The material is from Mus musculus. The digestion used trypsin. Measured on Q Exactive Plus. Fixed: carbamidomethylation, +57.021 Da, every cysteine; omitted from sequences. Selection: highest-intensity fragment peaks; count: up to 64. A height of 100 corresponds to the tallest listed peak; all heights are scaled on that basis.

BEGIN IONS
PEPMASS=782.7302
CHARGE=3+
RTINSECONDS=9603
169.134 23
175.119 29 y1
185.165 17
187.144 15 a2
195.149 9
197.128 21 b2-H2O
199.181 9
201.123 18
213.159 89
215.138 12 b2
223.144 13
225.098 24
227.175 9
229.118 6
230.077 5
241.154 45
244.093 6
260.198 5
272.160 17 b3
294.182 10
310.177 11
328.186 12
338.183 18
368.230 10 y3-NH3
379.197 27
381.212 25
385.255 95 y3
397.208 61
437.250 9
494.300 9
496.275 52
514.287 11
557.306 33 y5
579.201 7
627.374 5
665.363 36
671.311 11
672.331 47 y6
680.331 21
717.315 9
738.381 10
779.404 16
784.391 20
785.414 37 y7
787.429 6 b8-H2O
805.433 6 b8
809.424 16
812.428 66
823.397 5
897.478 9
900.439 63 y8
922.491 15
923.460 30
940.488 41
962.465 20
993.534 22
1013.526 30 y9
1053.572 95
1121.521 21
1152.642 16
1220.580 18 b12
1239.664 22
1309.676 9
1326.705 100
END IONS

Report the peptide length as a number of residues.
Peptide length = 22 residues.

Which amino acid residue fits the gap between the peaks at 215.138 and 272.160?
A difference of 57.022 is observed; it matches glycine (G), residue mass 57.021.

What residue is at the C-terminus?
R, arginine.

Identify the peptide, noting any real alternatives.
TLGLGSLYGENDLLDLDGDPLR
Posterior probability: 99%

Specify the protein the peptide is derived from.
Rho guanine nucleotide exchange factor 11 (Arhgef11, Q68FM7), residues 464 to 485.

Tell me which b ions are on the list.
b2, b3, b8 and b12.